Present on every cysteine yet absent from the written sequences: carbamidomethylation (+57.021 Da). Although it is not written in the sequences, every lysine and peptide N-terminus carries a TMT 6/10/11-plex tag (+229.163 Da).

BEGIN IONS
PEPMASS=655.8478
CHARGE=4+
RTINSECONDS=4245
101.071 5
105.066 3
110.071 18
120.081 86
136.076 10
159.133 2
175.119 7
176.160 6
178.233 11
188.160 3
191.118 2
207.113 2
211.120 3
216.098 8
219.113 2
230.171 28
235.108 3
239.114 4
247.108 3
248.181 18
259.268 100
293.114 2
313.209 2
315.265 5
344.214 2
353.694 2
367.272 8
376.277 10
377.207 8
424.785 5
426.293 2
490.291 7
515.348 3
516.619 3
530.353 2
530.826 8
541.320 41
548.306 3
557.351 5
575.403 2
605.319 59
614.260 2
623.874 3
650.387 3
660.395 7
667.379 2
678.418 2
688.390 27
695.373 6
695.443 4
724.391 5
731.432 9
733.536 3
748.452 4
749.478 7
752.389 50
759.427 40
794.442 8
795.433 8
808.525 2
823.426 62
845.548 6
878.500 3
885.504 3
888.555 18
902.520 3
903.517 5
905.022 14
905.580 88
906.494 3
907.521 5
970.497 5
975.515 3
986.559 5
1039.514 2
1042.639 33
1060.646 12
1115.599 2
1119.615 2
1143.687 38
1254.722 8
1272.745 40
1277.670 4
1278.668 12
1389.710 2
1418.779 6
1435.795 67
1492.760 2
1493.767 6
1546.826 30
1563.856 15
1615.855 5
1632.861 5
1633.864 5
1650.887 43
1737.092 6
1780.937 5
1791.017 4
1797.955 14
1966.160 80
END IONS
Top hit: M[Oxidation]LDFAFSQYETHPLYKR
Certainty: 99%
Close rivals: nothing close
Intensity explained: 64%; Backbone bonds with an ion: 14 of 16; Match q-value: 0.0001; Precursor neutral mass: 2619.362 Da
Identified fragments: 175.119 is y1+; 695.443 is y3+; 808.525 is y4+; 905.580 is y5+; 1042.639 is y6+; 1143.687 is y7+; 1435.795 is y9+; 1563.856 is y10+; 1650.887 is y11+; 1797.955 is y12+; 377.207 is b1+; 490.291 is b2+; 605.319 is b3+; 752.389 is b4+; 823.426 is b5+; 970.497 is b6+; 515.348 is y2-NH3+; 678.418 is y3-NH3+; 888.555 is y5-NH3+; 1254.722 is y8-H2O+; 1418.779 is y9-NH3+; 1546.826 is y10-NH3+; 1633.864 is y11-NH3+; 1780.937 is y12-NH3+; 426.293 is b2-CH4SO+; 541.320 is b3-CH4SO+; 688.390 is b4-CH4SO+; 759.427 is b5-CH4SO+; 906.494 is b6-CH4SO+; 1039.514 is b7-H2O+; 724.391 is a4+; 795.433 is a5+; 191.118 is int FA-CO; 207.113 is int FS-CO; 211.120 is int TH-CO; 216.098 is int SQ; 219.113 is int FA; 235.108 is int FS; 239.114 is int TH; 293.114 is int YE; 101.071 is immonium Q; 110.071 is immonium H; 120.081 is immonium F; 136.076 is immonium Y; 230.171 is whole tag
Likely interfering peptide: NFGFVIPDDKK (3+), giving 376.277 is y1+; 548.306 is b3+; 695.373 is b4+; 733.536 is y2+; 794.442 is b5+; 907.521 is b6+; 1060.646 is y5+; 1119.615 is b8+

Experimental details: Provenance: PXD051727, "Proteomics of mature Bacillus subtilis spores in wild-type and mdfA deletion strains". The sample originates from Bacillus subtilis PY79. Experimental condition: strain: PY79; material: mature spores; extract: high pH reversed-phase peptide fraction; fraction: 6. The proteins underwent trypsin digestion. Mass spectrometer: Orbitrap Fusion.